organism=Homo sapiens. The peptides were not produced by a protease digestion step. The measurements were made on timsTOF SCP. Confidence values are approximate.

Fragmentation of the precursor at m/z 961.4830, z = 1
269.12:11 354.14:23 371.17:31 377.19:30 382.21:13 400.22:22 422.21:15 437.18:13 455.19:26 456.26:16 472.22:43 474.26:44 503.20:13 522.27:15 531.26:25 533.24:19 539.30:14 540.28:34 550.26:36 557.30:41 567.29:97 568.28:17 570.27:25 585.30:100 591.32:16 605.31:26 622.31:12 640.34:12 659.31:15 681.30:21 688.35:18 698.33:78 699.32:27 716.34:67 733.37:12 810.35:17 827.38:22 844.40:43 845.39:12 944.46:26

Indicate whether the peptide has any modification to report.
None to report.

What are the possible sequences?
{"GQGQTIMQV": 0.95}

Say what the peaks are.
585.30 -> b6, 567.29 -> b6-H2O, 698.33 -> b7-H2O, 716.34 -> b7, 844.40 -> b8, 472.22 -> b5, 557.30 -> a6, 371.17 -> b4, 377.19 -> y3, 699.32 -> b7-NH3, 944.46 -> precursor-NH3, 455.19 -> b5-NH3, 354.14 -> b4-NH3, 827.38 -> b8-NH3, 400.22 -> internal GQTI, 688.35 -> a7, 568.28 -> b6-NH3, 591.32 -> y5, 845.39 -> b8 isotope

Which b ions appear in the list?
b4, b5, b6, b7 and b8.

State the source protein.
Nuclear transcription factor Y subunit alpha (NFYA, P23511), residues 85 to 93.